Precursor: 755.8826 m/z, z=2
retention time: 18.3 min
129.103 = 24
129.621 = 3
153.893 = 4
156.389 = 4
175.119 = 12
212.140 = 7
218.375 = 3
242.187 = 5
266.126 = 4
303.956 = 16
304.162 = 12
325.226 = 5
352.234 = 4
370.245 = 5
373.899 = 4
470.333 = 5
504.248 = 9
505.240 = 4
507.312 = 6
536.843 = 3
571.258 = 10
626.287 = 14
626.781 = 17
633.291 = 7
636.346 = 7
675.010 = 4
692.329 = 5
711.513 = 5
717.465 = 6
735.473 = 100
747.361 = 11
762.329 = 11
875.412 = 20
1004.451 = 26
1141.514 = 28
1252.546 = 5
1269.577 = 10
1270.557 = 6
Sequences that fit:
* KIQHELEEAEER | possible
* KLQHELEEAEER | possible
Neutral mass: 1509.751 Da
Fragment ions under the best match:
129.103 = 24 (n/a)
129.621 = 3 (n/a)
153.893 = 4 (n/a)
156.389 = 4 (n/a)
175.119 = 12 (y1)
212.140 = 7 (n/a)
218.375 = 3 (n/a)
242.187 = 5 (b2)
266.126 = 4 (QH internal)
303.956 = 16 (n/a)
304.162 = 12 (y2)
325.226 = 5 (n/a)
352.234 = 4 (b3-H2O)
370.245 = 5 (b3)
373.899 = 4 (n/a)
470.333 = 5 (n/a)
504.248 = 9 (y4)
505.240 = 4 (n/a)
507.312 = 6 (b4)
536.843 = 3 (n/a)
571.258 = 10 (y9++)
626.287 = 14 (y10-H2O++)
626.781 = 17 (y10-NH3++)
633.291 = 7 (y5)
636.346 = 7 (b5)
675.010 = 4 (n/a)
692.329 = 5 (n/a)
711.513 = 5 (n/a)
717.465 = 6 (n/a)
735.473 = 100 (n/a)
747.361 = 11 (p-NH3++)
762.329 = 11 (y6)
875.412 = 20 (y7)
1004.451 = 26 (y8)
1141.514 = 28 (y9)
1252.546 = 5 (y10-NH3)
1269.577 = 10 (y10)
1270.557 = 6 (n/a)

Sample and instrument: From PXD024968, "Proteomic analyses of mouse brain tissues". The origin of the sample is Mus musculus. Enzymatic digestion was performed using trypsin. Spectra from Q Exactive HF, fragmentation method HCD.